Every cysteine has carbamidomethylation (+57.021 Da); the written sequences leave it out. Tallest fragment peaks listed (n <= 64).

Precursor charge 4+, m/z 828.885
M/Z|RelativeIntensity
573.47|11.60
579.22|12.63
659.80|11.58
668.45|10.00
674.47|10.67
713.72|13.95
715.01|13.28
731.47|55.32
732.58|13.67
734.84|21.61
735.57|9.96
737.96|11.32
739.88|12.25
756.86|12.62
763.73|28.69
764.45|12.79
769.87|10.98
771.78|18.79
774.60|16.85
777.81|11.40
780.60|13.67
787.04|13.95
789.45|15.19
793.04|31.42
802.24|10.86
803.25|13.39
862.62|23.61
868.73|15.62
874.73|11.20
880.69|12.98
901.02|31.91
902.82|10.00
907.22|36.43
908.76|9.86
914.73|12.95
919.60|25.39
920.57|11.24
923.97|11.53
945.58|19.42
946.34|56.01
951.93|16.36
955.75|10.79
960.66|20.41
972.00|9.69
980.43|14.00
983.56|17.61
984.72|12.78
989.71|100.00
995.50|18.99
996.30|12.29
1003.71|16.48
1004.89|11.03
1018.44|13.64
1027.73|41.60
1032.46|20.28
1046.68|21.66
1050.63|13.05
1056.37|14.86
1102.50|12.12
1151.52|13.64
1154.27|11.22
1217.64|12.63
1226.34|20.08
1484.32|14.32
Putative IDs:
  EAESCDCLQGFQLTHSLGGGTGSGMGTLLISK isolated at M+1	low, 40%
  EAESCDCLQ[Deamidated]GFQLTHSLGGGTGSGMGTLLISK	very low, 10%
Deamidation and a 13C precursor both add about 1 Da.
Peak annotations (best match): 573.47 = y5, 674.47 = y6, 731.47 = y7, 732.58 = y7 isotope, 862.62 = y8, 919.60 = y9, 920.57 = y9 isotope

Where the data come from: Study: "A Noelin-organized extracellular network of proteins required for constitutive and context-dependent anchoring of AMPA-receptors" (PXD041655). Species listed for the study: Mus musculus and Rattus norvegicus. Sample conditions: method: Orbitrap Elite, nanoLC-MS/MS, CID top-10, positive; genotype: wild type; treatment: affinity purification with anti-GluA1-4 antibody mix. Protease for the digest: trypsin. Fragmentation method: CID. The fragment scans are low resolution (about ±0.5 m/z).